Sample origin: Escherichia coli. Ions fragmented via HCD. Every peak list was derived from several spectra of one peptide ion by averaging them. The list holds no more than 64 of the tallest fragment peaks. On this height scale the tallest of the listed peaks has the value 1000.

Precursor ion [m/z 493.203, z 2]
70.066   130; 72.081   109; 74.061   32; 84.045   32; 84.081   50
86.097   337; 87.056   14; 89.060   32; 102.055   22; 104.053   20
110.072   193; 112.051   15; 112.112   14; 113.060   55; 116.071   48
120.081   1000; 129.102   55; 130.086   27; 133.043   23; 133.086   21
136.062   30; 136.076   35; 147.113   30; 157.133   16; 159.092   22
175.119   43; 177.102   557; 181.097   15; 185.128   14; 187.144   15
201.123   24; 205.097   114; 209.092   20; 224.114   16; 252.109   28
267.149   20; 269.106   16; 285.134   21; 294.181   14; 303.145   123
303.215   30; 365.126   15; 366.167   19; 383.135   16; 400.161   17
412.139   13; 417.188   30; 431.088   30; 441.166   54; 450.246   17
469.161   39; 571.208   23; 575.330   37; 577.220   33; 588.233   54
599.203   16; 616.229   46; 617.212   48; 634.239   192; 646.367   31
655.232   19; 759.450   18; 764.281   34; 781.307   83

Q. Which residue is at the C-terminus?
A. Phenylalanine, symbol F.

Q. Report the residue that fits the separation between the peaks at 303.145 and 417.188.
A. The peaks are 114.043 apart, matching asparagine (N) with residue mass 114.043.

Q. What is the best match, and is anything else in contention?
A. GFFGC[+57.0215]NHF (confidence 0.99)

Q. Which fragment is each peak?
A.
120.081: imm. F
177.102: a2
110.072: imm. H
634.239: y5
303.145: y2
205.097: b2
781.307: y6
617.212: y5-NH3
469.161: int GC[+57.0215]NH
764.281: y6-NH3
577.220: y4
417.188: y3
252.109: int NH
133.043: imm. C(cam)
285.134: y2-H2O
400.161: y3-NH3
224.114: int NH-CO
365.126: int FGC[+57.0215]
87.056: imm. N
412.139: int C[+57.0215]NH

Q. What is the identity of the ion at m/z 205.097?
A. m/z 205.097 is identified as b2, representing the first 2 residues (GF), charge 1+.